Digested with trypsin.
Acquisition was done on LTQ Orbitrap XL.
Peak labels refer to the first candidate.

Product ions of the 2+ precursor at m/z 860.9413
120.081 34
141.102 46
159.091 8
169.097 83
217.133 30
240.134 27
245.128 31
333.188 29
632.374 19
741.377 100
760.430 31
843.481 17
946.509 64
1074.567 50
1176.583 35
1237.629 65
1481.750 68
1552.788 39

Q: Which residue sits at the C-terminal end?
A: Arginine [R].

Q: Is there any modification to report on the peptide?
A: No, none.

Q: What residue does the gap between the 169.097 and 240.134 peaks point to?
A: The separation is 71.037, consistent with alanine (A) at residue mass 71.037.

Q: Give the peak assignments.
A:
333.188: y3
632.374: y6
760.430: y7
946.509: y8
1074.567: y9
1237.629: y10
1481.750: y12
741.377: y12++
1552.788: y13
169.097: b2
240.134: b3
141.102: a2
217.133: int PF-CO
245.128: int PF
120.081: imm. F
159.091: imm. W

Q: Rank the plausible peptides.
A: APAPFYQWQSLVTGR (99%)